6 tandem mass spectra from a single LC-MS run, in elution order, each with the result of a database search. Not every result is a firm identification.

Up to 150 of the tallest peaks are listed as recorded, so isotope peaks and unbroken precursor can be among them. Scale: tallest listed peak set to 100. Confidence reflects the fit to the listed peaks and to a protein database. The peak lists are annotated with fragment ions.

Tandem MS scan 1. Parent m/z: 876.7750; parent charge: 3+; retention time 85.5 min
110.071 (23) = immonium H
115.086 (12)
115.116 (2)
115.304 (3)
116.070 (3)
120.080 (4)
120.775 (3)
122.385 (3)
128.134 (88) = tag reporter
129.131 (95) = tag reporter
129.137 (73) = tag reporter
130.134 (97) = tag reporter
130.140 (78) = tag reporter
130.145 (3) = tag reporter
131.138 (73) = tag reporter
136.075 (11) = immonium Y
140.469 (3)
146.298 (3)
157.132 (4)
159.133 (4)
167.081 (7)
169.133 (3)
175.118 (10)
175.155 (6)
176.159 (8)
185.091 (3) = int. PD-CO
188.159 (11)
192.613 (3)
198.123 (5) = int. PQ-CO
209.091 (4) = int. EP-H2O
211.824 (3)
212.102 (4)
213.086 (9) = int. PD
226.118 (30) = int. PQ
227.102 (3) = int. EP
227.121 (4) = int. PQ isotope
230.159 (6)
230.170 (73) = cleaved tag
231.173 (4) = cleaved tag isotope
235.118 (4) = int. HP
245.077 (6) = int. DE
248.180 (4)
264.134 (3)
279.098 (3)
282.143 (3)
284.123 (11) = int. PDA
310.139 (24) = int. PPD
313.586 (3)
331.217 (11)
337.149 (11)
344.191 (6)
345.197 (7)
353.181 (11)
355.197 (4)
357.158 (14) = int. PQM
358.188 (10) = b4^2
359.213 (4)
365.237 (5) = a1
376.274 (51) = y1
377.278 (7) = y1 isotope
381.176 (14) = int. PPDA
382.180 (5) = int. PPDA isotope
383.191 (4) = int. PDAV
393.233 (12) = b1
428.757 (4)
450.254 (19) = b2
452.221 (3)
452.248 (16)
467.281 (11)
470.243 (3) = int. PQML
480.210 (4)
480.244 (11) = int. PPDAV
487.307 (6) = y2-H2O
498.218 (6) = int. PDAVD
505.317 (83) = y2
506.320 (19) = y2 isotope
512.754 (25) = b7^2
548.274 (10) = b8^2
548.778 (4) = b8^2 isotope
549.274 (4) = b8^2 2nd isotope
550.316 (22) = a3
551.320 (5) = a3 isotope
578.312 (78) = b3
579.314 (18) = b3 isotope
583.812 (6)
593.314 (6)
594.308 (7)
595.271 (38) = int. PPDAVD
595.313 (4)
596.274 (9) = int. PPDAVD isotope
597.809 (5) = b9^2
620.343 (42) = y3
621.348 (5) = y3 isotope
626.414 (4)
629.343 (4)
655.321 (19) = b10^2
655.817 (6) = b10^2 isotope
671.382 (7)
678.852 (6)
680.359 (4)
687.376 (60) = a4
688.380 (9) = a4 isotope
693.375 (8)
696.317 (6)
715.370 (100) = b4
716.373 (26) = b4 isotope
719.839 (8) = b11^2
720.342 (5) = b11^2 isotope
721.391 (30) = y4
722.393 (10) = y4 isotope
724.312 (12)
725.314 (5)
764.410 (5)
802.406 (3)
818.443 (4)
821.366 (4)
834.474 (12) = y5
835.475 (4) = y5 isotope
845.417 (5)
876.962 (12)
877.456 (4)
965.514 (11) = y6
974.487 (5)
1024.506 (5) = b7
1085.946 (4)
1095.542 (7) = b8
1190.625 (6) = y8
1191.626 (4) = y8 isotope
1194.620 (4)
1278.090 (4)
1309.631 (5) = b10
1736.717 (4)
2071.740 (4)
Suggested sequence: [+229.1629]-YGQHPPDAVDEPQMLTN[+0.9840]EK[+229.1629] (prob. 99%)
Mods: a TMT 6/10/11-plex tag on the N-terminus, deamidation on N17 and a TMT 6/10/11-plex tag on K19 | Chemical formula: C109[13C]8H180N26[15N]2O38S | Mass error: +3.4 ppm | Bonds covered: 15 of 18 | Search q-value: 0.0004 | Organism: Homo sapiens | Order not fixed by the main ion series: P5-D7, P12-Q13

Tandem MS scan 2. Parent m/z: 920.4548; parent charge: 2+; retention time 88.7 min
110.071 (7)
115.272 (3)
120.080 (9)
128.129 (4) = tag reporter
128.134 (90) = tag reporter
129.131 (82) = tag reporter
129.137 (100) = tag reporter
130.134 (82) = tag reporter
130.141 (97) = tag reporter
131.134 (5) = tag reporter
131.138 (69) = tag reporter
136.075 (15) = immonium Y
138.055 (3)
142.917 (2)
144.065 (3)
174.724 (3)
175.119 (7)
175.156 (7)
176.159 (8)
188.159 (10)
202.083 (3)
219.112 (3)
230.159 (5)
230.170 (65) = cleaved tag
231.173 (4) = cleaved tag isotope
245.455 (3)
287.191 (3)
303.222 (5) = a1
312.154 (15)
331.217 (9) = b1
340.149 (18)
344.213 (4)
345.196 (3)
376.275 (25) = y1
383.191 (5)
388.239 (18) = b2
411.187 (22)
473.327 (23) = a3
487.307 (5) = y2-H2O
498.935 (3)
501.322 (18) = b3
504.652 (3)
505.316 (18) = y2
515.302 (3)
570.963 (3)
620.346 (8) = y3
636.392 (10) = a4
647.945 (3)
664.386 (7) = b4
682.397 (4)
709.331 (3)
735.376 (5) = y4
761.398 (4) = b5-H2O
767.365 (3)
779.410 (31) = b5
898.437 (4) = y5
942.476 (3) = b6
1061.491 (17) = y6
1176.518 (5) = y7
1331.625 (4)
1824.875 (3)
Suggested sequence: [+229.1629]-TGLYN[+0.9840]YYDDEK[+229.1629] (prob. 99%)
Mods: a TMT 6/10/11-plex tag on the N-terminus, deamidation on N5 and a TMT 6/10/11-plex tag on K11 | Chemical formula: C78[13C]8H124N14[15N]2O28 | Mass error: -1.6 ppm | Bonds covered: 10 of 10 | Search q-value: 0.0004 | Organism: Homo sapiens | Order not fixed by the main ion series: none

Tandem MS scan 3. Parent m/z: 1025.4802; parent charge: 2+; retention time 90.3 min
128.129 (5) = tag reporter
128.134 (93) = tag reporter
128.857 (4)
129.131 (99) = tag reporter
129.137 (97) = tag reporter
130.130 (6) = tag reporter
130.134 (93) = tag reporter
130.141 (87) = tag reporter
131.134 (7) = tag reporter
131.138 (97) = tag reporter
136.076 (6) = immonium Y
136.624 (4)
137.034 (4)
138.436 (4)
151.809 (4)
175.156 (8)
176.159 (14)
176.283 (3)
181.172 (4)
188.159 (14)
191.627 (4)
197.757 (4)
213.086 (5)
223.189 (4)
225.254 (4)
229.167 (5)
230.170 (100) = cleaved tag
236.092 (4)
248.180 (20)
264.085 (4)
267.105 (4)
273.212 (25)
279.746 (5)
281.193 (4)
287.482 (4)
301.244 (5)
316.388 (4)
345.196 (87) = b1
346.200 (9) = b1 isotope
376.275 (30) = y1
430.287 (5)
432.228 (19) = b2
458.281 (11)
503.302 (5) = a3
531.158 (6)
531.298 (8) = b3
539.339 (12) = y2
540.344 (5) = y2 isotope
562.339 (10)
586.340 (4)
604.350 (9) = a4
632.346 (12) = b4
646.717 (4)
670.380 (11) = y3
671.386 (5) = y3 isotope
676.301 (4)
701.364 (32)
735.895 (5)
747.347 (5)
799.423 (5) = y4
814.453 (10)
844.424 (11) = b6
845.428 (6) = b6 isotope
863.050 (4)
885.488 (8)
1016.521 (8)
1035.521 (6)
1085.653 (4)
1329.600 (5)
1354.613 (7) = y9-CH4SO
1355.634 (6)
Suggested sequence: [+229.1629]-N[+0.9840]SVTPDM[+15.9949]MEEMYK[+229.1629] (prob. 50%) / [+229.1629]-N[+0.9840]SVTPDMM[+15.9949]EEMYK[+229.1629] (prob. 45%)
Organism: Homo sapiens

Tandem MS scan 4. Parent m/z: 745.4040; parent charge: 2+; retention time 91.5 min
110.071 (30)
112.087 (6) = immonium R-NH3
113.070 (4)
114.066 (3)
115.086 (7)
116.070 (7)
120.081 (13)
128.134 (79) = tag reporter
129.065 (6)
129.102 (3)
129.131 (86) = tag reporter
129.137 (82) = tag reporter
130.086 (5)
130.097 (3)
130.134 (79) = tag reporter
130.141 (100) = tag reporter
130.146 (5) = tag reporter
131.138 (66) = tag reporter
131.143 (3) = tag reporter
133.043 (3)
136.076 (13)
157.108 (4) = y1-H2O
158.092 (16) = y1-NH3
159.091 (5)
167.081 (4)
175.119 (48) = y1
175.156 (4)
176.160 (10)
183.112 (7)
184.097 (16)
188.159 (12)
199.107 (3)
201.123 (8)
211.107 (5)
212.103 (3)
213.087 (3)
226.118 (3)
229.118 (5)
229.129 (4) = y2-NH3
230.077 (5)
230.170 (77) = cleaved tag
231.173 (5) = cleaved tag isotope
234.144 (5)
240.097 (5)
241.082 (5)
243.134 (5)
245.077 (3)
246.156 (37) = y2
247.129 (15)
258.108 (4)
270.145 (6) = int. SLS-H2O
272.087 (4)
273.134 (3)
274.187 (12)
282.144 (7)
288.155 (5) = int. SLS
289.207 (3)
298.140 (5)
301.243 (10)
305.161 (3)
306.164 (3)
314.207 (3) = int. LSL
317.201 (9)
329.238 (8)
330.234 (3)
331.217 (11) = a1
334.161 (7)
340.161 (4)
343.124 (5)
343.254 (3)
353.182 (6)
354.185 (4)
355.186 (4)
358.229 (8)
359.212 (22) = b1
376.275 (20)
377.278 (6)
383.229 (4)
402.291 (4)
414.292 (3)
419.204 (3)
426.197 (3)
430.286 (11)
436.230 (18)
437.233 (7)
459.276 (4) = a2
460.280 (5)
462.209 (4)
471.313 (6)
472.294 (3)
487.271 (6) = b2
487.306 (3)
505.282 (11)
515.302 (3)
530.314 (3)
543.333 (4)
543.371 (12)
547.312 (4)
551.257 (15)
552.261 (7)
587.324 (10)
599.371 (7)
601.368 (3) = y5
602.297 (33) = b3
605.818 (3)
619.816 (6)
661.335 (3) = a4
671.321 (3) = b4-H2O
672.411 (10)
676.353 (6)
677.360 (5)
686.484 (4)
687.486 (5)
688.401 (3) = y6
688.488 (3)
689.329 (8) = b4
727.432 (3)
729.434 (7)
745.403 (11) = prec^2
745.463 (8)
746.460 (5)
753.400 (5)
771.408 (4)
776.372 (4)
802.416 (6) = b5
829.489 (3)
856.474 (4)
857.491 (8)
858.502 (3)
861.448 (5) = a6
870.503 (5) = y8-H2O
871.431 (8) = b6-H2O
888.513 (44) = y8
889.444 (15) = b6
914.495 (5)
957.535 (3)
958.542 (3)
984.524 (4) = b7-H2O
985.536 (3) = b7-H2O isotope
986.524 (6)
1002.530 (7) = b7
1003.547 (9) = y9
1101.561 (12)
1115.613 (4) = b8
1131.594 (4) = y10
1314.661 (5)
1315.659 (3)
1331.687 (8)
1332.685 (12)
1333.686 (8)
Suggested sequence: [+229.1629]-EQN[+0.9840]SLSLLEAR (prob. 99%)
Mods: a TMT 6/10/11-plex tag on the N-terminus and deamidation on N3 | Chemical formula: C60[13C]4H109N16[15N]O23 | Mass error: -3.5 ppm | Bonds covered: 10 of 10 | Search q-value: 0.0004 | Organism: Homo sapiens | Order not fixed by the main ion series: none

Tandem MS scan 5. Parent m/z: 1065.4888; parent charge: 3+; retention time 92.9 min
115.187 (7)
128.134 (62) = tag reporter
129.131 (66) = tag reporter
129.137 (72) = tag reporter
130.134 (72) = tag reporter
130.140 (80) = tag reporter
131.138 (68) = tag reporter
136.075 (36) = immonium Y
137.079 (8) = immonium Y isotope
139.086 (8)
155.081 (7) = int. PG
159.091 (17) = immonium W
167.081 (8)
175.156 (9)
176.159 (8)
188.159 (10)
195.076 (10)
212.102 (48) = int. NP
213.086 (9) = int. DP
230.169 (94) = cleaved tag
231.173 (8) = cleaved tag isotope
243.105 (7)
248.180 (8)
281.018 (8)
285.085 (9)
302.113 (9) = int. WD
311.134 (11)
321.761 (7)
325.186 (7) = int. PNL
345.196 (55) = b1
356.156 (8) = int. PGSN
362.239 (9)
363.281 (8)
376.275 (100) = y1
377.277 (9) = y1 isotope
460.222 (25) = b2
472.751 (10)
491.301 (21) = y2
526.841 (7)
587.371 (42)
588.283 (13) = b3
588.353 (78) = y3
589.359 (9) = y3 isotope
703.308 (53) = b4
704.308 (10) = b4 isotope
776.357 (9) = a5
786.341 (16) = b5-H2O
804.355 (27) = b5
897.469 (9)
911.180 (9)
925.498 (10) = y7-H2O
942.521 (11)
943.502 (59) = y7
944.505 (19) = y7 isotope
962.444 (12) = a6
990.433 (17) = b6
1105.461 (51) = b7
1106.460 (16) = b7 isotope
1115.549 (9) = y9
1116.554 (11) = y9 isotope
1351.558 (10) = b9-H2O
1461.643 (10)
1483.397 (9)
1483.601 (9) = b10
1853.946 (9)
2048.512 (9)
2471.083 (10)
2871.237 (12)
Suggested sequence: [+229.1629]-N[+0.9840]DQDTWDYTNPNLSGQGDPGSNPN[+0.9840]K[+229.1629] (prob. 98%)
Mods: a TMT 6/10/11-plex tag on the N-terminus, deamidation on N1, deamidation on N24 and a TMT 6/10/11-plex tag on K25 | Chemical formula: C129[13C]8H202N34[15N]2O52 | Mass error: -1.0 ppm | Bonds covered: 13 of 24 | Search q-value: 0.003 | Organism: Homo sapiens | Order not fixed by the main ion series: Y8-N10, P11-Q16, G17-D18, P19-N22

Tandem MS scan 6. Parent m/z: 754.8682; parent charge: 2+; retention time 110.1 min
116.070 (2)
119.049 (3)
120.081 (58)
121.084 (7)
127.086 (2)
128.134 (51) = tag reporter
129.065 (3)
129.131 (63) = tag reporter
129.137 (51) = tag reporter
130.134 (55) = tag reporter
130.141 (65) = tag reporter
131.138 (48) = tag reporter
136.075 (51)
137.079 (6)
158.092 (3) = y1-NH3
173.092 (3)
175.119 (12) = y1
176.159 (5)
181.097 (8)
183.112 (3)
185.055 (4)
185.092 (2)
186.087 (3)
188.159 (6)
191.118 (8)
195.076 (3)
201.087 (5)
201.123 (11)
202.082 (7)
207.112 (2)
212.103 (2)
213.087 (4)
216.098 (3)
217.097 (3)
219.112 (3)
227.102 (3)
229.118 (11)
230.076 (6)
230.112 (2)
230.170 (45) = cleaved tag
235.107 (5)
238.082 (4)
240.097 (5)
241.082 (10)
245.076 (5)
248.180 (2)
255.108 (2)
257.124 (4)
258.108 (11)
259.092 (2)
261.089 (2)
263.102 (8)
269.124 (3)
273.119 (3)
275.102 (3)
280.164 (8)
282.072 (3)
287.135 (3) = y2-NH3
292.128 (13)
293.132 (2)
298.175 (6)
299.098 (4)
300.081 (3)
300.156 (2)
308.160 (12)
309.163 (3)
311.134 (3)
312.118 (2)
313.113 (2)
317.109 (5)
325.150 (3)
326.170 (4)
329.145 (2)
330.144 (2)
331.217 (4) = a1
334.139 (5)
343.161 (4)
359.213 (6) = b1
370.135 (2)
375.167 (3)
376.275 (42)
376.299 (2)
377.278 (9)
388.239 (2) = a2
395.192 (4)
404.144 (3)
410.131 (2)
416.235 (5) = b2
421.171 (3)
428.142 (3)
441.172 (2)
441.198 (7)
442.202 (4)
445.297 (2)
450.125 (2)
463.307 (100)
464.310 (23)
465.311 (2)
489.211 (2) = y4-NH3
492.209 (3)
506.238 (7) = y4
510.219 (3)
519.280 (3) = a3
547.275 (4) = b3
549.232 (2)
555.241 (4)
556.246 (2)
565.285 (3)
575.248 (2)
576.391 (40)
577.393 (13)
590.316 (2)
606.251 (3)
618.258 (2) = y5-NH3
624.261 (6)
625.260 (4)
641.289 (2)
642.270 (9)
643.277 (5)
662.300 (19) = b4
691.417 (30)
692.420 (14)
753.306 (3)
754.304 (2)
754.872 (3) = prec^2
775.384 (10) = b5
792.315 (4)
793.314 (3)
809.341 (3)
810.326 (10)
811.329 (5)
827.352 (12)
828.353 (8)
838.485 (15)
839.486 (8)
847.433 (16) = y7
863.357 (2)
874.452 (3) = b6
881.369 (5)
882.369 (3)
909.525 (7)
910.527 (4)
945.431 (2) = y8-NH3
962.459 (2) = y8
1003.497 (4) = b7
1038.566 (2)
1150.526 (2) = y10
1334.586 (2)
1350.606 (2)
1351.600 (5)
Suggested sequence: [+229.1629]-EGMN[+0.9840]IVEAMER (prob. 90%)
Mods: a TMT 6/10/11-plex tag on the N-terminus and deamidation on N4 | Chemical formula: C59[13C]4H106N15[15N]O22S2 | Mass error: +0.3 ppm | Bonds covered: 8 of 10 | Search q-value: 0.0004 | Organism: Homo sapiens | Order not fixed by the main ion series: A8-E10

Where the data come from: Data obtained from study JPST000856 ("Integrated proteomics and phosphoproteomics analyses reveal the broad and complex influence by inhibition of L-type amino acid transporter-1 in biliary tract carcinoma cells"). This one is from Homo sapiens. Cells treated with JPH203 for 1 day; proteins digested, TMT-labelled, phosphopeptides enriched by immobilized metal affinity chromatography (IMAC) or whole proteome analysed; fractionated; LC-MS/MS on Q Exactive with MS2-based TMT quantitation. Experimental condition: strain: KKU-213; material: biliary tract cancer cells; extract: whole proteome. The proteins had been digested by trypsin. The instrument used was Q Exactive.